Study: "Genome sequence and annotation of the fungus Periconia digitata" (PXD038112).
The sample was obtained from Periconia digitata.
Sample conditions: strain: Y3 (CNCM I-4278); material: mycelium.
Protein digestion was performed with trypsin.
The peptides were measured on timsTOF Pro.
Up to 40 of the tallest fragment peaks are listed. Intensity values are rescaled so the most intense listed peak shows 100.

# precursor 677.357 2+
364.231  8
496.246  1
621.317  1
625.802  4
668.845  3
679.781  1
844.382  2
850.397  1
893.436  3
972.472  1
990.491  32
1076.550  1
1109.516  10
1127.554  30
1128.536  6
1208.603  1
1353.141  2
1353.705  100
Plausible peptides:
  LIHPLNTESAMK | 85%
  other | 15%
Modifications: none
Monoisotopic mass: 1352.7122 Da
Share of listed intensity explained: 37%
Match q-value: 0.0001
Organism: Periconia digitata
Peptide ends: one end was not made by the enzyme
Stretches of unproven order: L5-K12
Assignments: {"364.231": "b3", "668.845": "prec-NH3++", "893.436": "y8", "972.472": "y9-H2O", "990.491": "y9", "1127.554": "y10"}